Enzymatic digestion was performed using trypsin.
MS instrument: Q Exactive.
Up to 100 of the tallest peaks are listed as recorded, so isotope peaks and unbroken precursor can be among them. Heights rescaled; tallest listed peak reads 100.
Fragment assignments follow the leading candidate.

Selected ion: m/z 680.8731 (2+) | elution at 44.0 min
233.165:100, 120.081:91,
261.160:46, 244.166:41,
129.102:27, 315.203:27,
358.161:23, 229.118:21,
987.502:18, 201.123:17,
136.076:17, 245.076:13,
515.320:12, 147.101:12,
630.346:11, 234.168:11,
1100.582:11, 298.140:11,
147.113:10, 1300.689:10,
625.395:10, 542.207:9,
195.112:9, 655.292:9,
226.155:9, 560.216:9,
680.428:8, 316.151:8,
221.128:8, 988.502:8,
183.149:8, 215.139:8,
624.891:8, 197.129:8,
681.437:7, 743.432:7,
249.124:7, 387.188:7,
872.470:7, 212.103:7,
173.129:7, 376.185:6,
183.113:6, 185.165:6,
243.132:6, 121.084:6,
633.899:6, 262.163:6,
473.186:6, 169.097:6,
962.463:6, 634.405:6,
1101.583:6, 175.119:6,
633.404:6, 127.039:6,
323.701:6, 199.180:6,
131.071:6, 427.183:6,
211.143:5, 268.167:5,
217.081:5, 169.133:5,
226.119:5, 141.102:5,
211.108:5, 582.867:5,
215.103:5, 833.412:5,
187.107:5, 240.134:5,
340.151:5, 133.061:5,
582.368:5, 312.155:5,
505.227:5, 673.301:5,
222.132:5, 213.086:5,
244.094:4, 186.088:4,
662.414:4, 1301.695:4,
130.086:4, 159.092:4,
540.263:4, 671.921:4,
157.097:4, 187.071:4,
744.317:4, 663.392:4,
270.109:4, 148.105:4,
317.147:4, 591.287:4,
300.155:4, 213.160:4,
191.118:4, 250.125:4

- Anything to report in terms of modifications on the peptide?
  No modification to report.

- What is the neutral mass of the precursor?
  From (m/z − 1.00728) × 2 we get 1359.732 Da.

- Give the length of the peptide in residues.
  12 residues.

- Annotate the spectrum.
  m/z 147.113: y1 +K
m/z 244.166: y2 +P
m/z 315.203: y3 +A
m/z 515.320: y5 +SI
m/z 630.346: y6 +D
m/z 743.432: y7 +I
m/z 872.470: y8 +E
m/z 987.502: y9 +D
m/z 1100.582: y10 +I
m/z 261.160: b2 +IF
m/z 129.102: y1-H2O
m/z 130.086: y1-NH3
m/z 226.155: y2-H2O
m/z 233.165: a2
m/z 141.102: AP-CO internal
m/z 169.097: AP internal
m/z 173.129: SI-CO internal
m/z 183.113: SI-H2O internal
m/z 201.123: SI internal
m/z 215.139: EI-CO internal
m/z 217.081: DE-CO internal
m/z 229.118: ID internal
m/z 243.132: EI internal
m/z 245.076: DE internal
m/z 298.140: IDS-H2O internal
m/z 316.151: IDS internal
m/z 340.151: IDE-H2O internal
m/z 358.161: IDE internal
m/z 376.185: FID internal
m/z 387.188: DSIA internal
m/z 473.186: DEID internal
m/z 505.227: FIDE internal
m/z 120.081: imm(F)
m/z 121.084: imm(F)+i
m/z 234.168: a2+i
m/z 262.163: b2+i
m/z 988.502: y9+i
m/z 1101.583: y10+i

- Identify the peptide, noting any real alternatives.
  IFIDEIDSIAPK
Match probability: 0.99